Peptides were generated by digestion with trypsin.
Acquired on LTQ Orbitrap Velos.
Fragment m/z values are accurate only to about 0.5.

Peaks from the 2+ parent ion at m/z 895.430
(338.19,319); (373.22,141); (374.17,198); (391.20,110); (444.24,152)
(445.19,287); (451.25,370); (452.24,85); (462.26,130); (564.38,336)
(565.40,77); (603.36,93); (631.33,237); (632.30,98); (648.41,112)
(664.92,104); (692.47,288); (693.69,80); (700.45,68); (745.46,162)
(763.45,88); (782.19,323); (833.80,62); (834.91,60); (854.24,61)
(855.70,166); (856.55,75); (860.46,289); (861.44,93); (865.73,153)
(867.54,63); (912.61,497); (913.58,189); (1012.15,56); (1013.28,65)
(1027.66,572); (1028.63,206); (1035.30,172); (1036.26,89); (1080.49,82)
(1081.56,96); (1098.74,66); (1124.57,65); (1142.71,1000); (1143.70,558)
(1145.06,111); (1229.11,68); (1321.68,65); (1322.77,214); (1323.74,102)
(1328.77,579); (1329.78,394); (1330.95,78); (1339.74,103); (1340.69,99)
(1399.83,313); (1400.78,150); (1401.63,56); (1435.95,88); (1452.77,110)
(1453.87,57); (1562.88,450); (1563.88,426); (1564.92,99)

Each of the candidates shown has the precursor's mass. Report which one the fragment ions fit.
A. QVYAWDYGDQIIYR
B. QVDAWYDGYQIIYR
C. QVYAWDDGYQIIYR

C: QVYAWDDGYQIIYR. Matched b and y fragment ions: 19 for A, 13 for B and 21 for C.

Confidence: secure
Ion assignments:
y2 +YR: 338.19
y3 +I: 451.25
y4 +I: 564.38
y5 +Q: 692.47
y6 +Y: 855.70
y7 +G: 912.61
y8 +D: 1027.66
y9 +D: 1142.71
y10 +W: 1328.77
y10^2: 664.92
y11 +A: 1399.83
y11^2: 700.45
y12 +Y: 1562.88
y12^2: 782.19
b3 +QVY: 391.20
b4 +A: 462.26
b5 +W: 648.41
b6 +D: 763.45
b9 +DGY: 1098.74
b11 +QI: 1339.74
b12 +I: 1452.77
y9-H2O: 1124.57
b3-H2O: 373.22
b3-NH3: 374.17
b4-H2O: 444.24
b5-NH3: 631.33
b6-H2O: 745.46
b7-H2O: 860.46
b9-H2O: 1080.49
b9-NH3: 1081.56
b11-H2O: 1321.68
b11-NH3: 1322.77
y3 iso1: 452.24
y4 iso1: 565.40
b5-NH3 iso1: 632.30
y6 iso1: 856.55
y7 iso1: 913.58
y8 iso1: 1028.63
y9 iso1: 1143.70
b11-NH3 iso1: 1323.74
y10 iso1: 1329.78
b11 iso1: 1340.69
y11 iso1: 1400.78
b12 iso1: 1453.87
y12 iso1: 1563.88